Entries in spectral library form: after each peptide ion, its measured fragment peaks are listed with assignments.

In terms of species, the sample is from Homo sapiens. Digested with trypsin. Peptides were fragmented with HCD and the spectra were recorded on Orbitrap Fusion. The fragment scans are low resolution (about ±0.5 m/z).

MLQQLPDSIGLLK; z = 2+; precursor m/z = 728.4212
1212.6 : 3 [y11 isotope];
1211.7 : 6 [y11];
1195.7 : 3 [y11-NH3 isotope];
1194.7 : 9 [y11-NH3];
1084.6 : 7;
1083.6 : 19 [b10 or y10];
1067.6 : 5 [b10-NH3 isotope];
1066.6 : 12 [b10-NH3];
1065.6 : 3;
956.6 : 9 [y9 isotope];
955.6 : 26 [y9];
844.5 : 3;
843.5 : 29 [y8 isotope];
842.5 : 100 [y8];
824.4 : 3 [y8-H2O];
745.5 : 3 [y7];
696.4 : 5;
678.5 : 2;
668.5 : 2;
631.4 : 3 [y6 isotope];
630.5 : 9 [y6];
614.4 : 9 [b5];
598.0 : 13;
597.4 : 18 [b5-NH3];
596.3 : 2 [b5-H2O];
589.0 : 4;
586.4 : 3 [a5];
583.4 : 6;
569.3 : 3;
565.3 : 2;
555.3 : 3;
543.4 : 3 [y5];
503.3 : 2;
502.3 : 2 [b4 isotope];
501.3 : 12 [b4];
486.3 : 2;
484.3 : 4 [b4-NH3];
483.3 : 4 [b4-H2O];
478.4 : 2;
470.2 : 2;
441.2 : 2;
430.3 : 10 [y4];
421.9 : 12 [y8^2];
398.2 : 2;
390.2 : 6;
374.3 : 2;
373.2 : 17 [b3 or y3];
371.2 : 2;
370.2 : 9;
356.2 : 2 [b3-NH3];
353.2 : 8;
352.2 : 3;
325.2 : 2;
260.2 : 5 [y2];
257.1 : 13;
245.1 : 10 [b2];
242.2 : 8 [y2-H2O];
240.1 : 8;
239.2 : 4;
217.2 : 23 [a2];
172.2 : 4;
147.2 : 4 [y1];
146.2 : 2;
129.2 : 2
Conf.: strong

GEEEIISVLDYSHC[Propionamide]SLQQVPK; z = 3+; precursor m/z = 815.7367
1645.7 : 11;
1644.8 : 9;
1532.8 : 10;
1531.7 : 10;
1476.6 : 6;
1198.5 : 5 [y10 isotope];
1197.5 : 6 [y10];
1131.2 : 9;
1130.4 : 14 [y19^2];
1121.3 : 5;
1110.6 : 9 [y9];
1066.7 : 10;
1065.9 : 23 [y18^2];
1002.2 : 12;
1001.3 : 33 [y17^2];
974.5 : 8;
973.5 : 8 [y8];
945.6 : 38;
944.8 : 100 [y16^2];
936.2 : 11;
889.7 : 7;
888.9 : 26;
888.2 : 97 [y15^2];
879.6 : 6;
845.5 : 11;
844.6 : 23 [y14^2];
809.8 : 6 [precursor-H2O^3];
799.5 : 6 [y7];
795.9 : 12;
795.2 : 35 [y13^2];
773.6 : 7;
738.7 : 16 [y12^2];
717.5 : 7;
681.1 : 13 [y11^2];
599.3 : 8;
559.2 : 7 [b5 isotope];
558.2 : 21 [b5];
555.9 : 9 [y9^2];
540.3 : 6 [b5-H2O];
531.2 : 5;
530.2 : 12 [a5 or y13^3];
513.2 : 9;
446.2 : 6 [b4 isotope];
445.1 : 36 [b4];
427.2 : 8 [b4-H2O];
417.1 : 7 [a4];
411.2 : 7;
372.2 : 11;
354.1 : 7;
343.2 : 10 [y3];
316.1 : 18 [b3];
300.2 : 10 [y5^2];
282.2 : 5;
259.0 : 29;
245.1 : 10;
244.1 : 79 [y2];
241.1 : 7;
227.2 : 6;
226.1 : 12 [y2-H2O];
187.1 : 51 [b2];
159.1 : 27 [a2];
147.1 : 5 [y1];
141.1 : 12;
129.2 : 7 [y1-H2O]
Conf.: strong